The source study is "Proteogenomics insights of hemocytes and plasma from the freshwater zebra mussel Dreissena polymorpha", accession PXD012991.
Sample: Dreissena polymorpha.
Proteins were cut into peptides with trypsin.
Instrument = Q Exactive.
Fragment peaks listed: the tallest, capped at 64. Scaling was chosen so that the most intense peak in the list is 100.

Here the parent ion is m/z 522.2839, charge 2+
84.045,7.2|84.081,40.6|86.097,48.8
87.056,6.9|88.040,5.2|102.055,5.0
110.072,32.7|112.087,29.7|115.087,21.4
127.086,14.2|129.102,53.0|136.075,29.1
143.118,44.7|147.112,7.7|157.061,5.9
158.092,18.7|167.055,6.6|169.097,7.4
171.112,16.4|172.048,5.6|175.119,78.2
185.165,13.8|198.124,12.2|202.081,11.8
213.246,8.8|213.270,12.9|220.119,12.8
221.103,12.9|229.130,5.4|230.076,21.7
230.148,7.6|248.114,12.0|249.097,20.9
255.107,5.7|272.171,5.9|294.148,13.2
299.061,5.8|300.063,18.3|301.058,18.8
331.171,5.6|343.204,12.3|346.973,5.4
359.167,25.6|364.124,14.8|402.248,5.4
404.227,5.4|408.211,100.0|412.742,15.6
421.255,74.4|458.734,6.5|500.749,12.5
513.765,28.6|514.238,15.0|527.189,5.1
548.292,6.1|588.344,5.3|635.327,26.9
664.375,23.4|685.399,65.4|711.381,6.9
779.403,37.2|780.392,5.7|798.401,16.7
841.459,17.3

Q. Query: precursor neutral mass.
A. From (m/z − 1.00728) × 2 we get 1042.553 Da.

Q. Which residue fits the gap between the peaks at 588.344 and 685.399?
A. Measured gap 97.055 versus residue mass 97.053: a match to proline (P).

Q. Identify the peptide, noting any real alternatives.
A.
  SDRPALASAR	99%

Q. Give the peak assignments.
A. 175.12 -> y1+, 421.26 -> y8++, 685.40 -> y7+, 86.10 -> imm. L/I, 112.09 -> imm. R-NH3, 513.77 -> parent-NH3++, 359.17 -> b3+, 158.09 -> y1-NH3+, 798.40 -> b8+, 412.74 -> y8-NH3++, 343.20 -> y7++, 711.38 -> b7+, 780.39 -> b8-H2O+, 331.17 -> a3+, 229.13 -> y2-NH3+, 404.23 -> y4+, 588.34 -> y6+, 88.04 -> imm. D